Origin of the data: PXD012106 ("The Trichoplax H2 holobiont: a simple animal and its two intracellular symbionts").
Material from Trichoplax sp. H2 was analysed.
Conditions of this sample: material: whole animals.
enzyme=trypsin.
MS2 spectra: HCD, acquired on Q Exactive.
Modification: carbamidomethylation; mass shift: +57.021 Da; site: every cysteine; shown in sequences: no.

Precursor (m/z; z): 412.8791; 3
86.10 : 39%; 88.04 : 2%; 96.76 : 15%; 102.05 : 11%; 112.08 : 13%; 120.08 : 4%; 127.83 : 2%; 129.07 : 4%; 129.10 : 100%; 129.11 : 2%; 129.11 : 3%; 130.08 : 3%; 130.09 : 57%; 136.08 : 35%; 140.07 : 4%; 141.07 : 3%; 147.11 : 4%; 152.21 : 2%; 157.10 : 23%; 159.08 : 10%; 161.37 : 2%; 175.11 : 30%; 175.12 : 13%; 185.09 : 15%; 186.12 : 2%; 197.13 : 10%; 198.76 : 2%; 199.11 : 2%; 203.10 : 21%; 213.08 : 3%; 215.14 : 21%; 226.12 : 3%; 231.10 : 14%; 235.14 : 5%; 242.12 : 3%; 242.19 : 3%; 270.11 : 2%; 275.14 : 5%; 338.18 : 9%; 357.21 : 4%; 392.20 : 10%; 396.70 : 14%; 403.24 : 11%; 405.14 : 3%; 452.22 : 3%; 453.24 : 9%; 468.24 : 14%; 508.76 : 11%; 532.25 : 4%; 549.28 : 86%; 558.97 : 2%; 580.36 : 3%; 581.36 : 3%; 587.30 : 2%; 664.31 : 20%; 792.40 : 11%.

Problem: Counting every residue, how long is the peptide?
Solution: 10 residues in total.

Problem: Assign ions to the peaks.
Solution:
| m/z | ion |
|---|---|
| 549.28 | y4 |
| 86.10 | imm(L/I) |
| 136.08 | imm(Y) |
| 175.11 | a2 |
| 203.10 | b2 |
| 664.31 | y5 |
| 185.09 | b2-H2O |
| 396.70 | y6(2+) |
| 231.10 | int TE |
| 175.12 | y1 |
| 792.40 | y6 |
| 102.05 | imm(E) |
| 508.76 | y8-H2O(2+) |
| 453.24 | y7(2+) |
| 338.18 | y2 |
| 275.14 | y4(2+) |
| 357.21 | int IKD |
| 532.25 | y4-NH3 |
| 452.22 | y3 |
| 242.19 | int IK |
| 129.11 | imm(R) |
| 88.04 | imm(D) |

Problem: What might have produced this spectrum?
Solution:
- TTEIKDPNYR (very high)

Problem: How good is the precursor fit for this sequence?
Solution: Referenced to the computed m/z of 412.8788, the error is +0.7 ppm.